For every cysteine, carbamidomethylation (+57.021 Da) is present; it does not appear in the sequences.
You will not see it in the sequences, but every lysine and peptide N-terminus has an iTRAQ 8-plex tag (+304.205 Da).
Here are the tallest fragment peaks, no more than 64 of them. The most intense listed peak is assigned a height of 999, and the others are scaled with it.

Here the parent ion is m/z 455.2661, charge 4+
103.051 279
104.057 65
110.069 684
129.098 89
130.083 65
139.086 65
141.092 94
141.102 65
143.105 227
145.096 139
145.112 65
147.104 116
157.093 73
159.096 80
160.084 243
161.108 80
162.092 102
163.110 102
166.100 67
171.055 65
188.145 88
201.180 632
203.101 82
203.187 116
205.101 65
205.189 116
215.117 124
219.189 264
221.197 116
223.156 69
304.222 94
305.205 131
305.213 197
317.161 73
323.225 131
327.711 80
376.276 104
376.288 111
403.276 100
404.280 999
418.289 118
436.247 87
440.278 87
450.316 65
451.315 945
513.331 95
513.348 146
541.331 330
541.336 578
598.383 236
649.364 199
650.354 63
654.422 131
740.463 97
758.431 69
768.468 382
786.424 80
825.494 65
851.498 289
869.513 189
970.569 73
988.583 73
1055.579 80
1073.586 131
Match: VHLNTFGFFK [confident]
Mods: only the fixed ones | Error: -5.3 ppm | Share of listed intensity explained: 48% | Backbone bonds with an ion: 8 of 9 | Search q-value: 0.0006 | Species: Mus musculus | Order not shown by the fragments: F6-G7
Labelled peaks:
103.051 279 unassigned
104.057 65 unassigned
110.069 684 imm(H)
129.098 89 unassigned
130.083 65 unassigned
139.086 65 unassigned
141.092 94 unassigned
141.102 65 unassigned
143.105 227 unassigned
145.096 139 unassigned
145.112 65 unassigned
147.104 116 unassigned
157.093 73 unassigned
159.096 80 unassigned
160.084 243 unassigned
161.108 80 unassigned
162.092 102 unassigned
163.110 102 unassigned
166.100 67 unassigned
171.055 65 unassigned
188.145 88 unassigned
201.180 632 unassigned
203.101 82 unassigned
203.187 116 unassigned
205.101 65 unassigned
205.189 116 unassigned
215.117 124 unassigned
219.189 264 unassigned
221.197 116 unassigned
223.156 69 unassigned
304.222 94 unassigned
305.205 131 unassigned
305.213 197 whole tag
317.161 73 unassigned
323.225 131 unassigned
327.711 80 b3++
376.276 104 unassigned
376.288 111 a1
403.276 100 unassigned
404.280 999 b1
418.289 118 unassigned
436.247 87 unassigned
440.278 87 unassigned
450.316 65 unassigned
451.315 945 y1
513.331 95 unassigned
513.348 146 a2
541.331 330 unassigned
541.336 578 b2
598.383 236 y2
649.364 199 unassigned
650.354 63 unassigned
654.422 131 b3
740.463 97 a4
758.431 69 unassigned
768.468 382 b4
786.424 80 unassigned
825.494 65 unassigned
851.498 289 b5-H2O
869.513 189 b5
970.569 73 unassigned
988.583 73 unassigned
1055.579 80 b7-H2O
1073.586 131 b7

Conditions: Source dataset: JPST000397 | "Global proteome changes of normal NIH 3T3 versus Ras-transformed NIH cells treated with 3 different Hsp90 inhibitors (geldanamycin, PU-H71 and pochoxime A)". Biological source: Mus musculus. Cell pellets after 24 h inhibitor or DMSO treatment; tryptic digestion, iTRAQ 8-plex labelling, peptide fractionation, LC-MS/MS on TripleTOF 5600, quantification with ProteinPilot. Sample details: material: cultured fibroblast cells; time: 24 h treatment; medium: DMEM with 10% fetal bovine serum; mixed in run: normal NIH-3T3 and Ras-transformed NIH-3T3 cells treated with vehicle (DMSO), geldanamycin, PU-H71 or pochoxime A. The enzyme used for digestion was trypsin. Spectrometer: TripleTOF 5600.